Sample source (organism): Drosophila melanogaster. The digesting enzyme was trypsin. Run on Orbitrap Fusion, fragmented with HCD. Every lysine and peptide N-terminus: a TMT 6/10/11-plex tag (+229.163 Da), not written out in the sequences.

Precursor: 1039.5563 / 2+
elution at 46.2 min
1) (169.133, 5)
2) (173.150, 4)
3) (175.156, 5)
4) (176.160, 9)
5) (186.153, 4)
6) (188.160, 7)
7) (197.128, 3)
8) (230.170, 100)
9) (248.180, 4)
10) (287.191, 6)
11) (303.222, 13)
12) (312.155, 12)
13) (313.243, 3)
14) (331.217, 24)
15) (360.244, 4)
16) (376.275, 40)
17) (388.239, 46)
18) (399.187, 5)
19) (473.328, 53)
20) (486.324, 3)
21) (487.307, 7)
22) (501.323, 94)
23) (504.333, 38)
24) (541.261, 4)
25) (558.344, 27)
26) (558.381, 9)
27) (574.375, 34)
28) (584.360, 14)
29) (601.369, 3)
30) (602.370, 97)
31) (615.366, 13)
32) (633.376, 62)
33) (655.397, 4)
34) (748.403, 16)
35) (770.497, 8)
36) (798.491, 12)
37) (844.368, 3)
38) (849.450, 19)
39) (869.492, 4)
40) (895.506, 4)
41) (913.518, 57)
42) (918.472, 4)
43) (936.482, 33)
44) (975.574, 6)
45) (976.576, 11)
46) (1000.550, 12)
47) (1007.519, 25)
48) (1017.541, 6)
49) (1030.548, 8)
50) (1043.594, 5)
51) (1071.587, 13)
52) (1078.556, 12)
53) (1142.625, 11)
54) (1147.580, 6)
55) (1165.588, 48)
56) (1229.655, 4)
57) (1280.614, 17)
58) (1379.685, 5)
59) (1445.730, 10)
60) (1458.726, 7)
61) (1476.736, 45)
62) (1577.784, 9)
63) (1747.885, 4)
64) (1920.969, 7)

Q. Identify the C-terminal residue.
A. That is lysine (K).

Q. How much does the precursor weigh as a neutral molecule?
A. Multiplying (m/z − 1.00728) by 2 gives a neutral mass of 2077.098 Da.

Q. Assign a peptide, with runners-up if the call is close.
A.
1) TGLTPVDSAASTDEQK | 99%

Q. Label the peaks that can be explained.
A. 230.170 = whole tag | 602.370 = b4 | 501.323 = b3 | 633.376 = y3 | 913.518 = b7 | 473.328 = a3 | 1165.588 = y9 | 388.239 = b2 | 1476.736 = y12 | 376.275 = y1 | 504.333 = y2 | 574.375 = a4 | 936.482 = y6 | 1007.519 = y7 | 331.217 = b1 | 849.450 = y5 | 1280.614 = y10 | 748.403 = y4 | 584.360 = b4-H2O | 615.366 = y3-H2O | 1071.587 = b9 | 303.222 = a1 | 1078.556 = y8 | 1000.550 = b8 | 798.491 = b6 | 312.155 = internal PVD | 1142.625 = b10 | 1445.730 = b13 | 1577.784 = y13 | 770.497 = a6 | 1030.548 = p-H2O(2+) | 1458.726 = y12-H2O | 487.307 = y2-NH3 | 1147.580 = y9-H2O | 169.133 = internal PV-CO | 1379.685 = y11 | 1043.594 = a9 | 399.187 = internal PVDS | 895.506 = b7-H2O | 541.261 = internal PVDSAA | 1747.885 = y15 | 360.244 = a2 | 1229.655 = b11 | 918.472 = y6-H2O | 486.324 = y2-H2O | 197.128 = internal PV

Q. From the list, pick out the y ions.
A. y1, y2, y3, y4, y5, y6, y7, y8, y9, y10, y11, y12, y13 and y15.

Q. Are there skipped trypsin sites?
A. No site was missed.

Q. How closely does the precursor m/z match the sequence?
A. Expected m/z 1039.5545; deviation +1.7 ppm.

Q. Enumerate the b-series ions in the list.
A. b1, b2, b3, b4, b6, b7, b8, b9, b10, b11 and b13.